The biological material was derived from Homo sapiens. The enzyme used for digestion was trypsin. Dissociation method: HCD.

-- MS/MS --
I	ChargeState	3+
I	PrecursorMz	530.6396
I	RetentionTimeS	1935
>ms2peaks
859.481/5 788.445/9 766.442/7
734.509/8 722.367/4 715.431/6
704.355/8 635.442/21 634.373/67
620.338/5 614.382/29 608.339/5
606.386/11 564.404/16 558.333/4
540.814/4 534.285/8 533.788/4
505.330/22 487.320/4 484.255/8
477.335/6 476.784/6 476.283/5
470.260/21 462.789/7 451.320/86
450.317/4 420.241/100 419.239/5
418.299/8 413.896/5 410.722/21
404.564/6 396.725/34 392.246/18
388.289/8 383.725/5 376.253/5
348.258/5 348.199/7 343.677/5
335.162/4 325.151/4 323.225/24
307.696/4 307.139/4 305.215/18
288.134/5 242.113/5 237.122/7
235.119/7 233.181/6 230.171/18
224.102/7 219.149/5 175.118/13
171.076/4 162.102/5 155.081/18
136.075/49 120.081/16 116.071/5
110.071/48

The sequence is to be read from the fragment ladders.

Precursor at m/z 530.6396 and 3+, hence neutral mass 1588.897 Da.

The y series goes from the C-terminus, and its starting value is water plus a proton (19.018):
y1 451.320: +432.302 = K(+304.21)
y2 614.382: +163.062 = Y
y3 715.431: +101.049 = T
y5 859.481: +144.050 = a gap that fits G + S (order open)
From the last y ion up to MH+: 730.42 = a gap (residues unknown)

b-ion series, N-terminus onward, starting at 1.007 (a proton):
b1 392.246: +391.239 = S with the terminal +304.21
b2 505.330: +113.084 = L/I
b3 634.373: +129.043 = E
b5 788.445: +154.072 = a gap that fits G + P (order open)

Joining the ladders at b 634.373 and y 859.481: 97.06 = P
Joining the ladders at b 788.445 and y 859.481: 57.01 = G
Joining the ladders at b 788.445 and y 715.431: 87.04 = S

With a calculated mass of 1588.896 Da, [TMTpro]-SLEPGSTYK[TMTpro] is the matched peptide. Telling L from I takes more than these masses.

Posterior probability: 99%
Fragment annotation:
- imm Y, 136.075
- int PGS-18, 224.102
- int PGS, 242.113
- tag ion, 305.215
- y2(2+), 307.696
- b1, 392.246
- y1, 451.320
- y6-17(2+), 470.260
- a2, 477.335
- b2-18, 487.320
- b2, 505.330
- y7-18(2+), 534.285
- y2, 614.382
- b3, 634.373
- y3, 715.431
- b5, 788.445
- y5, 859.481